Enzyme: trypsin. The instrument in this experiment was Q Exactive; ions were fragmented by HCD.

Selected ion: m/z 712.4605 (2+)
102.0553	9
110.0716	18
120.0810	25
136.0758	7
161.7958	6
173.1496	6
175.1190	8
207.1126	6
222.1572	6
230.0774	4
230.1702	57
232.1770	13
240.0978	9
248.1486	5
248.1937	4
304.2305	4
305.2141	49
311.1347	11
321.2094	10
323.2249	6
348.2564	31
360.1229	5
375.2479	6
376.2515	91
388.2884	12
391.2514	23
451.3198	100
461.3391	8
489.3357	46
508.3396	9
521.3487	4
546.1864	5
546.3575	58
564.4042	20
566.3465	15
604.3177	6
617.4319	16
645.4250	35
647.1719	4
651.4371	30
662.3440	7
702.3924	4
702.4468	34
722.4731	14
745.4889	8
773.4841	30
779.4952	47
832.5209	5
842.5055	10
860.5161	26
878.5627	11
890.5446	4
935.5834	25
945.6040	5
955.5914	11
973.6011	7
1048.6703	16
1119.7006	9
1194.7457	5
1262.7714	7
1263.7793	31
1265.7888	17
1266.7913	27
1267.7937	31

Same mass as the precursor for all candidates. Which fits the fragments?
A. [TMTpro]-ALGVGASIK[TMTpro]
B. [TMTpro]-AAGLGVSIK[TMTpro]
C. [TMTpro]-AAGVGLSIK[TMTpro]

Select A ([TMTpro]-ALGVGASIK[TMTpro]). Matched b and y ions by option: 16 for A, 8 for B and 8 for C.

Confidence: 99%
Peak labels: cleaved tag at 305.2141 | a1 at 348.2564 | b1 at 376.2515 | y1 at 451.3198 | a2 at 461.3391 | b2 at 489.3357 | b3 at 546.3575 | y2 at 564.4042 | a4 at 617.4319 | b4 at 645.4250 | y3 at 651.4371 | b5 at 702.4468 | y4 at 722.4731 | a6 at 745.4889 | b6 at 773.4841 | y5 at 779.4952 | a7 at 832.5209 | b7-H2O at 842.5055 | b7 at 860.5161 | y6 at 878.5627 | y7 at 935.5834 | a8 at 945.6040 | b8-H2O at 955.5914 | b8 at 973.6011 | y8 at 1048.6703